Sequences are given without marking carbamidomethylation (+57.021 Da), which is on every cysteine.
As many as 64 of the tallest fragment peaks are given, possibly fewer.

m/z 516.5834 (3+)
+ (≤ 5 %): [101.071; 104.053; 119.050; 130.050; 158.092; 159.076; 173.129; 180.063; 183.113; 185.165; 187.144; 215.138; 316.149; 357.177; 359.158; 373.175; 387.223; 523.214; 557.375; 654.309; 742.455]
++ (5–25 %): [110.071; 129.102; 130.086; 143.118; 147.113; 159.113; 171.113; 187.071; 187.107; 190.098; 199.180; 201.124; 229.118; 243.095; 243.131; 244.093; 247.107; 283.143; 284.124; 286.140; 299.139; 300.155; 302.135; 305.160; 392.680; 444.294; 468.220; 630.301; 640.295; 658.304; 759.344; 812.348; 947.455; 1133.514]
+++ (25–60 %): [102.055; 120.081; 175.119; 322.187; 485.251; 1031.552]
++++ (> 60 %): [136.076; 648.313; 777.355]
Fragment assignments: y1+ +R = 175.119; y2+ +F = 322.187; y3+ +Y = 485.251; y3++ = 243.131; y4+ +Y = 648.313; y5+ +E = 777.355; y7+ +GL = 947.455; b2+ +VS = 187.107; b3+ +D = 302.135; b7+ = 658.304; y1-NH3+ = 158.092; y2-NH3+ = 305.160; y3-NH3+ = 468.220; y4-H2O+ = 630.301; y4-NH3++ = 316.149; y5-H2O+ = 759.344; b3-H2O+ = 284.124; b7-H2O+ = 640.295; a2+ = 159.113; int(LG-CO) = 143.118; int(GE-CO) = 159.076; int(LG) = 171.113; int(GE) = 187.071; int(DL-CO) = 201.124; int(DL) = 229.118; int(GEG) = 244.093; int(DLG) = 286.140; int(LGE) = 300.155; int(LGEG) = 357.177; int(SDLG) = 373.175; immonium E = 102.055; immonium F = 120.081; immonium Y = 136.076
Candidate: VSDLGEGLEYYFR
Estimated probability: 0.99
Modified residues: none | Elemental formula: C71H102N16O23 | Calculated monoisotopic mass: 1546.7304 Da | Error: -1.3 ppm | Bonds covered: 9 of 12 | Organism: Danio rerio | Residues the ladder does not order: V1-S2, L4-E6

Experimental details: Species: Danio rerio. Sample details: material: larval heads. Cleaved with trypsin. MS used: Q Exactive. Peaks come from MaxQuant's processed lists, in which most multiply charged fragments are given as 1+.